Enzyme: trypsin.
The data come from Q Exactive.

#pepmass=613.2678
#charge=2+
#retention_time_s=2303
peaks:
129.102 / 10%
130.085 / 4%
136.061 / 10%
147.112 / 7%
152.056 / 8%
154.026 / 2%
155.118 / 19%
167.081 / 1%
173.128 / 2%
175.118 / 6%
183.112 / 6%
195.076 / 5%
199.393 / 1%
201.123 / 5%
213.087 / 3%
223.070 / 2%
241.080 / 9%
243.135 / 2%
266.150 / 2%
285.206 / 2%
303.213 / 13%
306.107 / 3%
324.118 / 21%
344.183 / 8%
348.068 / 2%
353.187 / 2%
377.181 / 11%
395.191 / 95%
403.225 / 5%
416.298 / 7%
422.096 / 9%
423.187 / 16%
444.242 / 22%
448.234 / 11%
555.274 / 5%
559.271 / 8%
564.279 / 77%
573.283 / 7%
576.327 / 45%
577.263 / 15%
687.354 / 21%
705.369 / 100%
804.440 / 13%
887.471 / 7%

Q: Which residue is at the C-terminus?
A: Lysine, symbol K.

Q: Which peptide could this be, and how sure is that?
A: (-17.03)-QET(+79.97)VEC(+57.02)LRK (prob. 0.99)

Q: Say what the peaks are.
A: 705.369: y5 | 564.279: p-98^2 | 576.327: y4 | 444.242: y7-98^2 | 687.354: y5-18 | 324.118: b3-98 | 423.187: b4-98 | 303.213: y2 | 804.440: y6 | 129.102: y1-18 | 422.096: b3 | 241.080: b2 | 344.183: y5-18^2 | 147.112: y1 | 887.471: y7-98 | 416.298: y3 | 130.085: y1-17 | 213.087: a2 | 353.187: y5^2 | 223.070: b2-18

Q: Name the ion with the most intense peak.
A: Assignment for m/z 705.369: y5, i.e. the last 5 residues (ECLRK), charge 1+.

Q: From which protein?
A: Calcium/calmodulin-dependent protein kinase type II subunit gamma (Camk2g, Q923T9), residues 285 to 293.

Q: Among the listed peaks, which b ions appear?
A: b2 and b3.

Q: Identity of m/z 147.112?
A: m/z 147.112: y1, the last residue (K), charge 1+.